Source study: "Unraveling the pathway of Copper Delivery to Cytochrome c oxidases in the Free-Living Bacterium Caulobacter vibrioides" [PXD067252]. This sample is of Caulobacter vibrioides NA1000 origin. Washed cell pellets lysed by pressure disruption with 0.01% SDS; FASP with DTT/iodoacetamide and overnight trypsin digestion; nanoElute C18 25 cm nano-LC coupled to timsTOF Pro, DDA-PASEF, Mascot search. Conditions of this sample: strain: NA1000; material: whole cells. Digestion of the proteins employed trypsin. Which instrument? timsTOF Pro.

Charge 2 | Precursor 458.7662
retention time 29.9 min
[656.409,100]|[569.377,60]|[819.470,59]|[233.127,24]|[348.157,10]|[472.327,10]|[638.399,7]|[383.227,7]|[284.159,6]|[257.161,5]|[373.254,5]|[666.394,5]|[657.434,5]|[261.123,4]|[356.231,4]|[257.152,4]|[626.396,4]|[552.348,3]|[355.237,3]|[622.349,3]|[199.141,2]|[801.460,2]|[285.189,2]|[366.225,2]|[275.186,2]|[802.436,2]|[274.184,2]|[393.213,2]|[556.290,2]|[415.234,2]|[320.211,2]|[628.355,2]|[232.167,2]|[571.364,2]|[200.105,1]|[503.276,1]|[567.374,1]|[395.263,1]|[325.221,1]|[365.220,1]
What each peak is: y2 274.184, y3 373.254, y4 472.327, y5 569.377, y5++ 285.189, y6 656.409, y7 819.470, b2 261.123, b3 348.157, y2-NH3 257.161, y3-NH3 356.231, y5-NH3 552.348, y6-H2O 638.399, y7-H2O 801.460, y7-NH3 802.436, a2 233.127, internal SPV 284.159, internal SPVV 383.227, internal PVVV 395.263
Call: PYSPVVVR (confidence 99%)
Modified residues: none; Chemical formula: C43H69N11O11; Theoretical neutral mass: 915.5178 Da; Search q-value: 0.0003; From protein: Uncharacterized protein (CCNA_00519, A0A0H3C615); Organism: Caulobacter vibrioides; Measured neutral mass: 915.518 Da; Termini: one end was not made by the enzyme; Order not shown by the fragments: V7-R8